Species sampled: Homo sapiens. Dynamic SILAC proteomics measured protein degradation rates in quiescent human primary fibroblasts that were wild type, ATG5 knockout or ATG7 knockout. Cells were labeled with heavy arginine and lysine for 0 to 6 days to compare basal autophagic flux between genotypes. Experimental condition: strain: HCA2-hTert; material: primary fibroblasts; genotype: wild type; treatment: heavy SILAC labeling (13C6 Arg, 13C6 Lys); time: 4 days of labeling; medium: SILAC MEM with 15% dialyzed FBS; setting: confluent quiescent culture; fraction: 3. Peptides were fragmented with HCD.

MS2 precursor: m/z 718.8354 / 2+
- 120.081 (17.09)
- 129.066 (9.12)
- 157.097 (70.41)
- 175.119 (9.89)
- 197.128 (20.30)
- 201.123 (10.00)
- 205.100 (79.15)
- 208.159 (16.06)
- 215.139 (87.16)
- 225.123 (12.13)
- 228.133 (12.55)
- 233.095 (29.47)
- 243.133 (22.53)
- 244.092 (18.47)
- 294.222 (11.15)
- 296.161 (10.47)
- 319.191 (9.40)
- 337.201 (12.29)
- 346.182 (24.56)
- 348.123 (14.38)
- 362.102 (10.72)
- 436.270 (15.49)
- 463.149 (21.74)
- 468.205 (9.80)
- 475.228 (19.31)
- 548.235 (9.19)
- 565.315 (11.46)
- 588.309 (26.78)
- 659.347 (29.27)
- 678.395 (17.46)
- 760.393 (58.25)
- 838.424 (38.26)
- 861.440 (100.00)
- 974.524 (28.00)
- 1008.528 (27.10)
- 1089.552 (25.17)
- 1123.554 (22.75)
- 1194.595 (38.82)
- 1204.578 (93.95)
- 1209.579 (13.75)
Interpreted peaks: 861.440 [y8] | 1204.578 [y11] | 215.139 [int LT] | 205.100 [a2] | 760.393 [y7] | 233.095 [b2] | 659.347 [y6] | 974.524 [y9] | 588.309 [y5] | 1089.552 [y10] | 346.182 [y3] | 243.133 [int LE] | 463.149 [b4] | 197.128 [int LT-H2O] | 475.228 [y4] | 348.123 [b3] | 225.123 [int LE-H2O] | 362.102 [int MDD] | 175.119 [y1]
Peptide: TMDDLTTALEGNR
P(correct): 99%
Lower-ranked matches: nothing close
Modified residues: none | Mass error: -3.5 ppm | Explained intensity: 64% | Protein match: Branched-chain-amino-acid aminotransferase, cytosolic (BCAT1, P54687) | Species: Homo sapiens | Precursor neutral mass: 1435.656 Da | Stretches of unproven order: T1-M2, G11-N12